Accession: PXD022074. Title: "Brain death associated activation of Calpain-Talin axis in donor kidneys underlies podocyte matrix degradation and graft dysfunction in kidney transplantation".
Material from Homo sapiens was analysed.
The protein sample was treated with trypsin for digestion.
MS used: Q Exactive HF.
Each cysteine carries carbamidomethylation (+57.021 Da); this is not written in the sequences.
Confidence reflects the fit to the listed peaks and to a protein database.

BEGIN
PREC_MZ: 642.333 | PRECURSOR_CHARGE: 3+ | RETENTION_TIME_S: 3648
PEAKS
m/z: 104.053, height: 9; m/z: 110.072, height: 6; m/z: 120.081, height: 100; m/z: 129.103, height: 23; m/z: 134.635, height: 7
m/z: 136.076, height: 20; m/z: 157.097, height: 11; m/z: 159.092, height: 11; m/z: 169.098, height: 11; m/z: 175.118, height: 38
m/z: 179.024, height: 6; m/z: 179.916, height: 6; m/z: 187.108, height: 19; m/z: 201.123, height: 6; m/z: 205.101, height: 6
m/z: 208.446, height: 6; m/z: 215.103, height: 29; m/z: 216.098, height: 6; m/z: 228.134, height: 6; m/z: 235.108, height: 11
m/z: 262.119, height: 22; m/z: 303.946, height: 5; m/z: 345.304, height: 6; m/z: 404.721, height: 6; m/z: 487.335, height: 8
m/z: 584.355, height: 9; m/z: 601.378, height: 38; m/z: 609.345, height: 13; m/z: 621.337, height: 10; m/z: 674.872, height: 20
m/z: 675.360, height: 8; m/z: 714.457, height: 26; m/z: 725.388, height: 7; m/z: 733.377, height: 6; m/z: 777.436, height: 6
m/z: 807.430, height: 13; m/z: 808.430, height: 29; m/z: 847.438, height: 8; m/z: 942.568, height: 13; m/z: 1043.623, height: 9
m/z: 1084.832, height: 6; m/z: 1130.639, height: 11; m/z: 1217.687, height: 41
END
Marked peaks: {"imm. M": 104.053, "imm. F": 120.081, "y1": 175.118, "a2": 187.108, "b2": 215.103, "int. NT": 216.098, "int. LN": 228.134, "int. FN": 262.119, "y4": 487.335, "y5-NH3": 584.355, "y5": 601.378, "y11²⁺": 609.345, "y12²⁺": 674.872, "y6": 714.457, "y13²⁺": 725.388, "y15-NH3²⁺": 847.438, "y8": 942.568, "y9": 1043.623, "y10": 1130.639, "y11": 1217.687}
Proposed peptide: VDFNTMSSTDLLNALKR [99%]
PTMs: none; Molecular formula: C82H137N23O28S; Calculated monoisotopic mass: 1923.9724 Da; Bond coverage: 11 of 16; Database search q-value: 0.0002; Source protein: UDP-glucuronosyltransferase 2B7 (UGT2B7, P16662); Location: 415-431; Observed mass: 1923.977 Da; Residues the ladder does not order: V1-D2, F3-N4, D10-L11, A14-K16